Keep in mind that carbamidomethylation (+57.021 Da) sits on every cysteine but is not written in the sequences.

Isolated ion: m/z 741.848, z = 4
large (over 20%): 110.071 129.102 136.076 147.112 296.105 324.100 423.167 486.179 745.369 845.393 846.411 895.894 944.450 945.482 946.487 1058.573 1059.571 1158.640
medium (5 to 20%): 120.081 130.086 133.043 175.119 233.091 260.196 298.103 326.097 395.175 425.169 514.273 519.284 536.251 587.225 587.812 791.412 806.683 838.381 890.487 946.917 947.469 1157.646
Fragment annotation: 147.112 (y1 +K); 791.412 (y7); 890.487 (y8 +V); 514.273 (y9 2+ +H); 587.812 (y10 2+ +F); 946.917 (y16 2+); 845.393 (b6); 944.450 (b7 +V); 838.381 (b13 2+); 895.894 (b14 2+ +D); 806.683 (b19 3+); 129.102 (y1-H2O); 130.086 (y1-NH3); 110.071 (immonium H); 120.081 (immonium F)
Call: WERPFEVKDTEEEDFHVDQ(+0.98)VTTVK
ID confidence: leaning
Neutral mass: 2963.363 Da

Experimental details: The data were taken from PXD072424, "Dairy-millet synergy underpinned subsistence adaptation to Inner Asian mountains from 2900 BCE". The material is from Homo sapiens. Experimental condition: material: dental calculus; extract: EDTA demineralization, FASP tryptic digest. The protein sample was treated with trypsin for digestion. Spectra from Q Exactive HF.